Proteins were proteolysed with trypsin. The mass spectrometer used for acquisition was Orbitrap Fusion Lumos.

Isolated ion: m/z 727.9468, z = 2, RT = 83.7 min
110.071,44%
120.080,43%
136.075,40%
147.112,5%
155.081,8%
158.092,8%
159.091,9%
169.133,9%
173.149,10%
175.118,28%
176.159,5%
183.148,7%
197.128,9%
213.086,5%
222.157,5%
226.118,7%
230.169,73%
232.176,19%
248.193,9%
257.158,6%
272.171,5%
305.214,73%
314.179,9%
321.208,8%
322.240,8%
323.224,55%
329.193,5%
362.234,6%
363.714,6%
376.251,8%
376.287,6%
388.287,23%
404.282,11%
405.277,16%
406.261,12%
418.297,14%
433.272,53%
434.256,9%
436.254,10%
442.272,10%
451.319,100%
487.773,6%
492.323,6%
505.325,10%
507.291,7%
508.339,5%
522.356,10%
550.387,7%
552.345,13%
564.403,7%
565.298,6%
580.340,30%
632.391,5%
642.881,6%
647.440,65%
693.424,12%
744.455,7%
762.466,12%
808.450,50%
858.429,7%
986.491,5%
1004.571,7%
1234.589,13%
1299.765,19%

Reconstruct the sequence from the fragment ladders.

The precursor's neutral mass is 1453.879 Da, given m/z 727.9468 and charge 2+.

y series from the C-terminal end, starting value H2O + H+ (19.018):
y1 451.319: +432.301 = K(+304.21)
y2 550.387: +99.068 = V
y3 647.440: +97.053 = P
y4 762.466: +115.026 = D
Subtracting the last y ion from MH+: 692.42 = an unassigned stretch

Start at 1.007 (a proton) and follow the b series from the N-terminus:
b1 433.272: +432.265 = Q with the terminal +304.21
b2 580.340: +147.068 = F
b3 693.424: +113.084 = L/I
b4 808.450: +115.026 = D
b6 1004.571: +196.121 = a gap that fits P + V (order open)
MH+ less water exceeds the last b ion by 432.30, corresponding to K(+304.21)

Record: peptide (+304.21)-QFLDPVK(+304.21), matched; mass 1453.879 Da, calculated. Caveat: nothing in these steps tells L from I.

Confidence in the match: near certain, 99%
Fragment annotation:
| m/z | ion |
|---|---|
| 120.080 | immonium F |
| 305.214 | cleaved tag |
| 405.277 | a1 |
| 433.272 | b1 |
| 451.319 | y1 |
| 550.387 | y2 |
| 552.345 | a2 |
| 580.340 | b2 |
| 647.440 | y3 |
| 693.424 | b3 |
| 744.455 | y4-H2O |
| 762.466 | y4 |
| 808.450 | b4 |
| 1004.571 | b6 |